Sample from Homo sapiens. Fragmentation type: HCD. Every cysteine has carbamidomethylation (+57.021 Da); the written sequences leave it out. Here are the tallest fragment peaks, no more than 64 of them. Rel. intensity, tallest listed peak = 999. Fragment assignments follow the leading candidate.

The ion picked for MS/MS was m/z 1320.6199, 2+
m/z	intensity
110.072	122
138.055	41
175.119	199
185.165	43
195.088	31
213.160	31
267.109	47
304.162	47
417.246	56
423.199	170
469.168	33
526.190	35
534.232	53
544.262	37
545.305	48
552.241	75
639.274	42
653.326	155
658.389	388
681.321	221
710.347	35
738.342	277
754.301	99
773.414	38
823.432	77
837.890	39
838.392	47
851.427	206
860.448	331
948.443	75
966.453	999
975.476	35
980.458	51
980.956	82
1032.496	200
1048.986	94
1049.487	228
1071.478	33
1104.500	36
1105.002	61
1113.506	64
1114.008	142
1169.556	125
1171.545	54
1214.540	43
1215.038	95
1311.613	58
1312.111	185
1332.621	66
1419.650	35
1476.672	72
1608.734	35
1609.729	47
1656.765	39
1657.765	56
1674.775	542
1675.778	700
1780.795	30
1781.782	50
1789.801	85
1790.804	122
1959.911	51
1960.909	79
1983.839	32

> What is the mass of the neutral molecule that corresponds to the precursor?
2639.225 Da, from (m/z − 1.00728) × 2.

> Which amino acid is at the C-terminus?
R, arginine.

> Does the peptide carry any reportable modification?
The answer is no.

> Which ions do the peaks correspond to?
y1 +R 175.119, y2 +E 304.162, y3 +L 417.246, y4 +Q 545.305, y5 +L 658.389, y6 +D 773.414, y7 +S 860.448, y8 +D 975.476, y9 +G 1032.496, y10 +H 1169.556, y11 +Y 1332.621, y12 +S 1419.650, y13 +G 1476.672, y15 +PT 1674.775, y15²⁺ 837.890, y16 +D 1789.801, y18 +GI 1959.911, y18²⁺ 980.458, y19²⁺ +H 1048.986, y20²⁺ +E 1113.506, y22²⁺ +SD 1214.540, b2 +VI 213.160, b5 +SDE 544.262, b6 +H 681.321, b7 +G 738.342, b8 +I 851.427, b9 +D 966.453, b15 1608.734, y15-H2O 1656.765, y20-H2O²⁺ 1104.500, y20-NH3²⁺ 1105.002, b9-H2O 948.443, a2 185.165, a6 653.326, a7 710.347, a8 823.432, parent-H2O²⁺ 1311.613, parent-NH3²⁺ 1312.111, int. HG 195.088, int. EH 267.109, int. HGID 423.199, int. SDEH 469.168, H immonium 110.072, y15²⁺ iso1 838.392, y18²⁺ iso1 980.956, y19²⁺ iso1 1049.487, y20²⁺ iso1 1114.008, y22²⁺ iso1 1215.038, b15 iso1 1609.729, y15-H2O iso1 1657.765, y15 iso1 1675.778, y16 iso1 1790.804, y18 iso1 1960.909

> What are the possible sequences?
VISDEHGIDPTGSYHGDSDLQLER
How sure: 99%
Also possible: none close

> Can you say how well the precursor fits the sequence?
The calculated m/z is 1320.6123, so the error is +5.8 ppm.

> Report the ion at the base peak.
Ion: b9. m/z: 966.453. Corresponds to the first 9 residues (VISDEHGID), charge 1+.

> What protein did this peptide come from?
Tubulin beta-2A chain (TUBB2A, Q13885), residues 23 to 46 (other genes whose proteins hold it: 1).

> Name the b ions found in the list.
b2, b5, b6, b7, b8, b9 and b15.